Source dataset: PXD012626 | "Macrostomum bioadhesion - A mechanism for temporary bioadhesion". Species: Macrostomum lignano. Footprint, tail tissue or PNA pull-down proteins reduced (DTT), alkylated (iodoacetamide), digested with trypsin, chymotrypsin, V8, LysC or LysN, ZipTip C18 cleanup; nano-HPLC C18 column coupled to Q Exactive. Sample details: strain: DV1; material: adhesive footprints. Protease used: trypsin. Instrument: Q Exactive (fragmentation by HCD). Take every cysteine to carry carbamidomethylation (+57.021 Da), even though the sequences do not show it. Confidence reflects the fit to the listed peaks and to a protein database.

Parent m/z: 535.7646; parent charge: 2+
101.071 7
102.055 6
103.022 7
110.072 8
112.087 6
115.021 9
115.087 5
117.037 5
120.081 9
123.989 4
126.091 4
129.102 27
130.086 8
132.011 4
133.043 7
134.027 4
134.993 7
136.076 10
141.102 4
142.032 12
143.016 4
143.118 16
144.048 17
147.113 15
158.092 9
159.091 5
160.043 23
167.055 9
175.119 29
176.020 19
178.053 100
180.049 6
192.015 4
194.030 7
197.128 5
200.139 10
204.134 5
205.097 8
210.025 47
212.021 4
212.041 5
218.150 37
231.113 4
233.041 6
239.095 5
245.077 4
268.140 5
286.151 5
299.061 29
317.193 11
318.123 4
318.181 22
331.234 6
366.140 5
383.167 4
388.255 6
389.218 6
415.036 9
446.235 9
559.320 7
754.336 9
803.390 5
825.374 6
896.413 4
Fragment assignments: imm(Q) 101.071, imm(E) 102.055, imm(R-NH3) 112.087, y1-NH3+ 158.092, y1+ 175.119, b2+ 268.140, y3+ 317.193, b3-NH3+ 366.140, b3+ 383.167, y4+ 446.235, y5+ 559.320, b6+ 754.336, y7+ 803.390, b7+ 825.374, b8+ 896.413
Likeliest peptide: [Gln->pyro-Glu]-QRDEIEAAR [90%]
Chemical formula: C43H71N15O17 | Mass error: -0.5 ppm | Share of listed intensity explained: 17% | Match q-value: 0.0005 | Residues the ladder does not order: Q1-R2